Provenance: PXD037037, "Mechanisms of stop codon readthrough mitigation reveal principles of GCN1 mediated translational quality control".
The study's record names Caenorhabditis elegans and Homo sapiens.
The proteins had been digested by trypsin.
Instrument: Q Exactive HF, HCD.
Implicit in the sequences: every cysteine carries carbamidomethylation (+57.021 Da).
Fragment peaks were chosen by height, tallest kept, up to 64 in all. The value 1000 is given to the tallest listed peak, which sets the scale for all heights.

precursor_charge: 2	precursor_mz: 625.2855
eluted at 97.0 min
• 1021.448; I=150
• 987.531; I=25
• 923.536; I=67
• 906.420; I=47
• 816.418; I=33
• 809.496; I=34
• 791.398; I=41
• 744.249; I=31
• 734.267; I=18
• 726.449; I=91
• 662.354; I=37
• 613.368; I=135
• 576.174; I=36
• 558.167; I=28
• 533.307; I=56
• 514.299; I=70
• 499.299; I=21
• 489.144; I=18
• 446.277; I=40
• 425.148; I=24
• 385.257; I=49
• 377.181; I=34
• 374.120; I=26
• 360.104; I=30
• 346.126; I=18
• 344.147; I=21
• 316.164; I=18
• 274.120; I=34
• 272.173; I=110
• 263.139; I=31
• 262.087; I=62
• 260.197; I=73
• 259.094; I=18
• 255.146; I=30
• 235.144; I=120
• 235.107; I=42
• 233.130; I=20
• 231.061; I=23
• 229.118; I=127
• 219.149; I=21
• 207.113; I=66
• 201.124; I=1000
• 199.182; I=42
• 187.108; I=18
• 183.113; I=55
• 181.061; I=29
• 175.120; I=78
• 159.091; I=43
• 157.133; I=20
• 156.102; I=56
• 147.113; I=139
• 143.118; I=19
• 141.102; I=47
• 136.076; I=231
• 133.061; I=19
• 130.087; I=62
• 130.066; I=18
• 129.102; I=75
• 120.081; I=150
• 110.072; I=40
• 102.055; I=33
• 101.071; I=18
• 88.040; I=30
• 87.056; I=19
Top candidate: DIDDEESWIK, near certain, 99%
Mods: none; Molecular formula: C54H80N12O22; Calculated monoisotopic mass: 1248.5510 Da; Error: +4.3 ppm; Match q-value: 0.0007; Protein: Spectrin alpha chain (spc-1, Q21408); Residues: 1734-1743; Order not shown by the fragments: D1-I2
Peak labels: 88.040 a1; 102.055 imm(E); 129.102 y1-H2O; 130.087 y1-NH3; 147.113 y1; 159.091 imm(W); 201.124 a2; 229.118 b2; 231.061 int DD; 259.094 int EE; 260.197 y2; 274.120 int SW; 344.147 b3; 346.126 int EES; 360.104 int DDE; 374.120 int DEE; 446.277 y3; 489.144 int DDEE; 533.307 y4; 662.354 y5; 791.398 y6; 906.420 y7; 1021.448 y8